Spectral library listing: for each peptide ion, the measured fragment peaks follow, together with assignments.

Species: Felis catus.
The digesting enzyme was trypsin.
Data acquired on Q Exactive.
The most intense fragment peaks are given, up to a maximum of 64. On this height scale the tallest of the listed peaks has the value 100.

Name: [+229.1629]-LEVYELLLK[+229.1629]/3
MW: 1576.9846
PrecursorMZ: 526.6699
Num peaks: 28
102.0554 20 imm. E
110.0718 10
120.0810 70
136.0760 56 imm. Y
175.1573 5
183.1488 7
199.1799 8
230.1701 61 cleaved tag
273.2108 6
315.2584 8 a1
343.2525 11 b1
376.2760 100 y1
433.2978 6
452.2441 22
472.2948 37 b2
489.3604 92 y2
497.3249 7
515.3398 7
571.3663 53 b3
602.4427 25 y3
611.3488 7
682.3801 6
729.3493 6
734.4266 41 b4
835.4692 8 a5
863.4704 79 b5
864.4630 19
976.5464 23 b6
Certainty: near certain

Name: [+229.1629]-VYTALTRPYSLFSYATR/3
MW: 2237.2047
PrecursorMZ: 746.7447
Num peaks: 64
101.0713 3
110.0718 26
112.0872 10 imm. R-NH3
115.0869 4
116.0707 4
119.0491 4
120.0811 31 imm. F
133.0429 9
136.0758 100 imm. Y
158.0925 12 y1-NH3
159.0918 11
167.0818 4
175.1192 36 y1
176.1605 6
183.1131 12
188.1593 7
199.1084 3
201.1240 4
212.1027 9
230.1704 91 cleaved tag
241.1288 4
245.1812 10
248.1808 24
274.1863 3
301.2434 10 a1
312.1577 4
329.2374 11 b1
376.2755 46
393.2326 3
464.2691 9
473.3297 9
475.3430 8
517.8128 8 b7(2+)
562.3536 10
593.3475 4 b3
608.3261 3
664.3798 9 b4
691.3719 9 b10(2+)
709.3655 4
710.3631 8
711.3793 4
721.4019 4
741.0717 4 p-NH3(3+)
768.3670 4
777.4638 8 b5
806.4408 4
813.4830 3
864.9713 3 b13(2+)
902.4787 8
903.4806 12
932.4645 3
944.4750 7 y8
946.4963 4 b14(2+)
955.4761 3 y16(2+)
955.9817 7
990.5114 3
1017.5730 9 b7-NH3
1018.5906 4
1032.5479 4 b16(2+)
1041.0356 12
1041.5547 15
1133.5507 3
1204.5942 18 y10
1205.5813 10
Certainty: near certain